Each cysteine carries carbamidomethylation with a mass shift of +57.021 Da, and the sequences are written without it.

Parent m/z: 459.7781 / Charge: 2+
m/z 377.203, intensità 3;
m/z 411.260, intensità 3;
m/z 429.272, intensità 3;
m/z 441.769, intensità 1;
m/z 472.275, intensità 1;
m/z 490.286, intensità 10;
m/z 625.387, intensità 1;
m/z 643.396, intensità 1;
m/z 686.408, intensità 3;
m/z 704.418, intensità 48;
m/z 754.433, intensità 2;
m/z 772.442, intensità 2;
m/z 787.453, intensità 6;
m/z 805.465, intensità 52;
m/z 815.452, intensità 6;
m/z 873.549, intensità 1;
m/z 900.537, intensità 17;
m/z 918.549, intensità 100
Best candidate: LTK[hydroxyisobutyryl]LTEK (fairly confident, 90%)
Modified residues: hydroxyisobutyrylation on K3; Precursor mass error: -1.8 ppm; Bond coverage: 6 of 6; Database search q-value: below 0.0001
Fragment assignments:
m/z 377.203, intensità 3 "y3";
m/z 411.260, intensità 3 "b3-H2O";
m/z 429.272, intensità 3 "b3";
m/z 441.769, intensità 1 "?";
m/z 472.275, intensità 1 "y4-H2O";
m/z 490.286, intensità 10 "y4";
m/z 625.387, intensità 1 "b5-H2O";
m/z 643.396, intensità 1 "b5";
m/z 686.408, intensità 3 "y5-H2O";
m/z 704.418, intensità 48 "y5";
m/z 754.433, intensità 2 "b6-H2O";
m/z 772.442, intensità 2 "b6";
m/z 787.453, intensità 6 "y6-H2O";
m/z 805.465, intensità 52 "y6";
m/z 815.452, intensità 6 "?";
m/z 873.549, intensità 1 "?";
m/z 900.537, intensità 17 "?";
m/z 918.549, intensità 100 "precursor"

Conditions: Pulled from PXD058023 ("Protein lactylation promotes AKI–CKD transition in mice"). This sample is of Mus musculus origin. Digest: trypsin. Acquisition was done on timsTOF Pro. Fragments with a clear isotope pattern were recalculated as singly charged ions.